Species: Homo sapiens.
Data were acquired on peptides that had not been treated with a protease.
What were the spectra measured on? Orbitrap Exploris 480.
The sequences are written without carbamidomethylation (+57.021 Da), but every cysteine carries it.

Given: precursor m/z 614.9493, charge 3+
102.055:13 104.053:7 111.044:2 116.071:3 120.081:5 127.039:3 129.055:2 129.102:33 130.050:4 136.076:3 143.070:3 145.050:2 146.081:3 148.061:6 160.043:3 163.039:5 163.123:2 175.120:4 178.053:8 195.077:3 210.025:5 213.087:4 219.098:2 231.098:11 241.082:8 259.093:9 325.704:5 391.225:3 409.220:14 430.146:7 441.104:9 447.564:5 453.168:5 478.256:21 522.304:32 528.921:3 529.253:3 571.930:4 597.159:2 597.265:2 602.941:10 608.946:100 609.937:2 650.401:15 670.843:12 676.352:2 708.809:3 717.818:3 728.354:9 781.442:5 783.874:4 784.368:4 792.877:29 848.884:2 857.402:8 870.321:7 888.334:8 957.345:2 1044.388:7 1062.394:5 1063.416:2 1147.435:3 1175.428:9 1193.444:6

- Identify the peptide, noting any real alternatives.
  EEEDNRDSSMKLSFR
How sure: 99%
Competing matches: none in contention

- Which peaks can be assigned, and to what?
  precursor-18^3 at 608.946, y4 at 522.304, y13^2 at 792.877, y8^2 at 478.256, y5 at 650.401, y3 at 409.220, a1 at 102.055, y11^2 at 670.843, a2 at 231.098, y12^2 at 728.354, b2 at 259.093, b10-18 at 1175.428, b7 at 888.334, b2-18 at 241.082, y14^2 at 857.402, Imm-M at 104.053, b9-18 at 1044.388, b7-18 at 870.321, b10 at 1193.444, Imm-F at 120.081, y5^2 at 325.704, y6 at 781.442, b9 at 1062.394, y13-17^2 at 784.368, y1 at 175.120, y13-18^2 at 783.874, y13^3+i at 529.253, y13^3 at 528.921, y6^2 at 391.225, b12-18^2 at 708.809, b12^2 at 717.818, y14-17^2 at 848.884, b8-18 at 957.345